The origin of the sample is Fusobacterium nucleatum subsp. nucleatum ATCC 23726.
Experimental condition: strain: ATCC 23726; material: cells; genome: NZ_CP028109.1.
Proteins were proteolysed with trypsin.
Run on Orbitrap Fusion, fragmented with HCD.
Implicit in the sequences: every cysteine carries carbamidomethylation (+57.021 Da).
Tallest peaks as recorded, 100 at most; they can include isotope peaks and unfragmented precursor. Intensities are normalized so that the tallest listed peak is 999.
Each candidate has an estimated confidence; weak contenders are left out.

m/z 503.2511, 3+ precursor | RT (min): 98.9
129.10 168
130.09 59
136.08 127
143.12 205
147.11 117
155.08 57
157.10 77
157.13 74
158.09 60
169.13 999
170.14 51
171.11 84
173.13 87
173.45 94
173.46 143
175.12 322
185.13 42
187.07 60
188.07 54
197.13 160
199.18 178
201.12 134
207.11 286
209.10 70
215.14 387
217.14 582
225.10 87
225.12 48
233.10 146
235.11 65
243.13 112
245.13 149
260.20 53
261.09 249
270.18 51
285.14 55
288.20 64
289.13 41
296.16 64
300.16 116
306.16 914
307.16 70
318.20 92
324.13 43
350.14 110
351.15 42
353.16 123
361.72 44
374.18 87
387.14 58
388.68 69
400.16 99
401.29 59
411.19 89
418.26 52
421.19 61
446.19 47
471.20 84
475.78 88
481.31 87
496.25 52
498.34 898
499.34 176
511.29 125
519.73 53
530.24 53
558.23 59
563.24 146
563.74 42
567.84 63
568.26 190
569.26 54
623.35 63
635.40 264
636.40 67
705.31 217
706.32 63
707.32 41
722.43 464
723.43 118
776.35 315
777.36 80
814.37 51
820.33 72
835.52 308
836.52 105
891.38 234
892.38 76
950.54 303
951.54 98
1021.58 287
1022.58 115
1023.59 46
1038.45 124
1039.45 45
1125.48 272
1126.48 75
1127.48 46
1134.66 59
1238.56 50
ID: VGIISFDAHFDMR
Confidence: confident, 99%
Mods: none
Formula: C68H102N18O19S
Monoisotopic mass: 1506.7289 Da
Precursor error: +1.7 ppm
Intensity explained: 31%
Species: Fusobacterium nucleatum
Measured neutral mass: 1506.731 Da
Labelled peaks: 129.10 a2, 157.10 b2, 158.09 y1-NH3, 175.12 y1, 270.18 b3, 289.13 y2-NH3, 306.16 y2, 307.16 y2+i, 324.13 DAH internal, 350.14 SFD internal, 353.16 y5(2+), 388.68 y6(2+), 400.16 HFD internal, 421.19 y3, 446.19 y7(2+), 471.20 FDAH internal, 519.73 y8(2+), 563.24 y9(2+), 563.74 y9(2+)+i, 568.26 y4, 569.26 y4+i, 705.31 y5, 706.32 y5+i, 707.32 y5+2i, 776.35 y6, 777.36 y6+i, 891.38 y7, 892.38 y7+i, 1038.45 y8, 1039.45 y8+i, 1125.48 y9, 1126.48 y9+i, 1127.48 y9+2i, 1238.56 y10
Likely also present: LMELADLSHPLLR (3+, m/z 503.28): 245.13 b2, 288.20 y2, 374.18 b3, 401.29 y3, 498.34 y4, 635.40 y5, 722.43 y6, 835.52 y7, 950.54 y8, 1021.58 y9, 1134.66 y10